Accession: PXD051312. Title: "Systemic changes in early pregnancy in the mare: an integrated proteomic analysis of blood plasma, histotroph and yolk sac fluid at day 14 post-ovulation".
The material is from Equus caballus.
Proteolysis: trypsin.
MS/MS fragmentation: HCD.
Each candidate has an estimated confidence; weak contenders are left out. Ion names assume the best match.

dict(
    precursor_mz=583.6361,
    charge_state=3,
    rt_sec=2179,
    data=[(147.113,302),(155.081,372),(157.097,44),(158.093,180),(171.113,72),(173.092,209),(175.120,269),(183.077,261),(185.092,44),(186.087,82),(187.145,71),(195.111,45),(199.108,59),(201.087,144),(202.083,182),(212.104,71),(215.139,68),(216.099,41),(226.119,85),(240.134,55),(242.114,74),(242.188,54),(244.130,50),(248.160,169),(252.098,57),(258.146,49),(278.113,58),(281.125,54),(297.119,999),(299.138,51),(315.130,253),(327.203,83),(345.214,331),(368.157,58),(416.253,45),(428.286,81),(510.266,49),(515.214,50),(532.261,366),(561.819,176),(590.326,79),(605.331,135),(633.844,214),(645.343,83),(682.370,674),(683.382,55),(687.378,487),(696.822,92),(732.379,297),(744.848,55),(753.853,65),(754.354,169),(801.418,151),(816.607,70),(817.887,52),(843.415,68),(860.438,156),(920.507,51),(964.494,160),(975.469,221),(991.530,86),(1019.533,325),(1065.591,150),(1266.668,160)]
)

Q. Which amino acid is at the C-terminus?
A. It is lysine (K).

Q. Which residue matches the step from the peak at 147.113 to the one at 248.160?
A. The two peaks differ by 101.047; this matches threonine (T), residue mass 101.048.

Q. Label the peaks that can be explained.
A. 147.11 [y1], 248.16 [y2], 345.21 [y3], 416.25 [y4], 561.82 [y11^2+], 605.33 [y12^2+], 1266.67 [y13], 633.84 [y13^2+], 682.37 [y14^2+], 201.09 [b2], 315.13 [b3], 327.20 [y3-H2O], 801.42 [y17-H2O^2+], 183.08 [b2-H2O], 297.12 [b3-H2O], 368.16 [b4-H2O], 173.09 [a2], 155.08 [internal PG], 158.09 [internal AN-CO], 171.11 [internal PT-CO], 186.09 [internal AN], 199.11 [internal PT], 202.08 [internal GSG], 212.10 [internal GPG], 226.12 [internal APG], 242.11 [internal PGS]

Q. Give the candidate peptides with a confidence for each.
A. EANAPGSGPGERPLAPTK
Certainty: confident, 99%
Other possibilities: none

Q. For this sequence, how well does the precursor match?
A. Calc. m/z 583.6357, error +0.7 ppm.

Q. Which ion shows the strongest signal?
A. m/z: 297.119 | Ion: b3-H2O | Description: the first 3 residues (EAN), charge 1+ after loss of water